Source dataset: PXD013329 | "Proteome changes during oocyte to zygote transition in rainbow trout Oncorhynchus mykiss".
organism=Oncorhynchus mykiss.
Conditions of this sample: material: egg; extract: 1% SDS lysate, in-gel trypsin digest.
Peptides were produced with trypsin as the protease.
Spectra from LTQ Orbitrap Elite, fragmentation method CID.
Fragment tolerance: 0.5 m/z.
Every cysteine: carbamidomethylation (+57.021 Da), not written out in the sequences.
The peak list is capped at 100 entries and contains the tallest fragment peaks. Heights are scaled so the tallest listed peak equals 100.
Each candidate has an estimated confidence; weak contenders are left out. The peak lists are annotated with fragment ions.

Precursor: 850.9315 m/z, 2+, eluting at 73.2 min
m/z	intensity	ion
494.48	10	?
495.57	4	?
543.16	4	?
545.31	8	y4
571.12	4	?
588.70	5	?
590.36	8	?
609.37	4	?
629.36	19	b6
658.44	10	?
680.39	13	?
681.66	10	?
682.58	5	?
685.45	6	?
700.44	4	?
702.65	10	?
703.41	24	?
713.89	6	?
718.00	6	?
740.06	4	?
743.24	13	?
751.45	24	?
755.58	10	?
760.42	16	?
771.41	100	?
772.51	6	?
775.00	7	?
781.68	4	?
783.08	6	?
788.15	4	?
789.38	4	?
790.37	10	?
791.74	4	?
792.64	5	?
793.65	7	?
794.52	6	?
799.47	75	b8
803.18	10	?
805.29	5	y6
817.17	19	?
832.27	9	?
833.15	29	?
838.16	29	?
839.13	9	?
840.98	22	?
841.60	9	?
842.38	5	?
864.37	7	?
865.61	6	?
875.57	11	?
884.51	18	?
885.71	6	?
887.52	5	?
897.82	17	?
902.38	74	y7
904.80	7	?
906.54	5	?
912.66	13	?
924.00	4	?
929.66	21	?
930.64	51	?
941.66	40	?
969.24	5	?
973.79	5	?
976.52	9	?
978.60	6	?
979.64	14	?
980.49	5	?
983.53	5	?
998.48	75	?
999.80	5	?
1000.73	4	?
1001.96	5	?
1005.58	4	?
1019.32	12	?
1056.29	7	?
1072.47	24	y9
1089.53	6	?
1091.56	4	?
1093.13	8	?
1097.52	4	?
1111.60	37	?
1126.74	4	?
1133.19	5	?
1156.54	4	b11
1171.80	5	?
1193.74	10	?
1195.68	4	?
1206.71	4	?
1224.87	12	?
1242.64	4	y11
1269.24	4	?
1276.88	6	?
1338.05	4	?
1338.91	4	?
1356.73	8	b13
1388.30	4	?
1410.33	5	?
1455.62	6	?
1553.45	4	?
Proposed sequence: IFPTAVGLPMELSYY
ID confidence: good, 85%
Next best: IFPTAVGLMPELSYY (speculative, 10%)
The order of two neighbouring residues is in doubt.
Chemical formula: C82H121N15O22S | Calculated mass: 1699.8531 Da | Intensity explained: 18% | Cleavages seen: 6 of 14 | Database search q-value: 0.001 | Measured neutral mass: 1699.848 Da | Peptide ends: one end was not made by the enzyme